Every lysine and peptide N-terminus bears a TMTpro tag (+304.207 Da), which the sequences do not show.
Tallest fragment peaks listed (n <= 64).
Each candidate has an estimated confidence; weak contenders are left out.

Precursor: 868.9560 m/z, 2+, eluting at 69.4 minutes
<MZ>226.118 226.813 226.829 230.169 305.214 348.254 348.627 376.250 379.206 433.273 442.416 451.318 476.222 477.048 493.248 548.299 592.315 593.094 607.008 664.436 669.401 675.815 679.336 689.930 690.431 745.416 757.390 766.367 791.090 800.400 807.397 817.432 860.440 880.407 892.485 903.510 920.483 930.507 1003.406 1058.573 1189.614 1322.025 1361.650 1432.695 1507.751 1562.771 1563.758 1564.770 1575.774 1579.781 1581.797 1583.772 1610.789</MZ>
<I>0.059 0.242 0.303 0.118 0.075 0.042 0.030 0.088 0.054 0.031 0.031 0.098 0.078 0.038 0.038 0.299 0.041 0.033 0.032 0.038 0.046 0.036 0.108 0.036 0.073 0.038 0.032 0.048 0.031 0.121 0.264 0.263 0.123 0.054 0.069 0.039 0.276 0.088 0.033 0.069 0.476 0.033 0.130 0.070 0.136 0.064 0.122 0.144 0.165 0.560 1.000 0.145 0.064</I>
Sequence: AGDMQLPQVNGFR
Posterior probability: 99%
PTMs: only the fixed ones
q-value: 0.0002
Stretches of unproven order: P7-Q8, G11-F12
Fragment matches: 305.214 [tag ion] | 348.254 [a(1)] | 376.250 [b(1)] | 379.206 [y(3)] | 433.273 [b(2)] | 476.222 [y(4)-NH3] | 493.248 [y(4)] | 548.299 [b(3)] | 592.315 [y(5)] | 679.336 [b(4)] | 800.400 [y(7)-NH3] | 807.397 [b(5)] | 817.432 [y(7)] | 860.440 [p-NH3++] | 892.485 [a(6)] | 920.483 [b(6)] | 930.507 [y(8)] | 1058.573 [y(9)] | 1189.614 [y(10)] | 1361.650 [y(12)] | 1562.771 [b(12)]

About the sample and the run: Peptides were produced with trypsin as the protease. Mass spectrometer used: Orbitrap Fusion Lumos.